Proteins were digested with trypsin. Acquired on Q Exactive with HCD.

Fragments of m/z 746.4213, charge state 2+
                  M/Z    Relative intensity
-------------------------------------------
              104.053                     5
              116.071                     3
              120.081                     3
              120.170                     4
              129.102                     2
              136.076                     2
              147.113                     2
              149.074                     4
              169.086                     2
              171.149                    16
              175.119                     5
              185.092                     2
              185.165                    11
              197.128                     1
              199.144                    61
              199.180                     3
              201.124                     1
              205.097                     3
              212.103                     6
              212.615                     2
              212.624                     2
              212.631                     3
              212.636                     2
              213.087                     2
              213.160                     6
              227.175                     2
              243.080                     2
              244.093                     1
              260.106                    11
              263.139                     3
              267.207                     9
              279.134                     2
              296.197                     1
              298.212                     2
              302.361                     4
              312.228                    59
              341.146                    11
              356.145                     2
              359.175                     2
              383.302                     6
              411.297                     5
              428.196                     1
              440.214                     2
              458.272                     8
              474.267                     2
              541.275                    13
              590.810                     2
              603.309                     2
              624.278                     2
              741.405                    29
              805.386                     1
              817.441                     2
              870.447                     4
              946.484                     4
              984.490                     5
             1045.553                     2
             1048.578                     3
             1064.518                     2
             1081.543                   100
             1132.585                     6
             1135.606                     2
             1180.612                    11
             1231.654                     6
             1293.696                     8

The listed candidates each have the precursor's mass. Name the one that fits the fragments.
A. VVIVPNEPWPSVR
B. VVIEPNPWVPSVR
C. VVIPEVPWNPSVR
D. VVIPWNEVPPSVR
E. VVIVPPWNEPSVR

Answer: A
Matched b and y ions by option: 13 for A, 7 for B, 7 for C, 7 for D and 11 for E.

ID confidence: 99%
Labelled peaks: {"171.149": "a2", "175.119": "y1", "185.092": "internal PS", "185.165": "internal VI-28", "197.128": "internal VP", "199.144": "b2", "212.103": "internal PN", "213.160": "internal VI", "244.093": "internal NE", "312.228": "b3", "341.146": "internal PNE", "383.302": "a4", "411.297": "b4", "440.214": "internal VPNE", "458.272": "y4", "541.275": "y9^2", "590.810": "y10^2", "624.278": "internal PNEPW", "741.405": "y6", "870.447": "y7", "984.490": "y8", "1064.518": "y9-17", "1081.543": "y9", "1180.612": "y10", "1293.696": "y11"}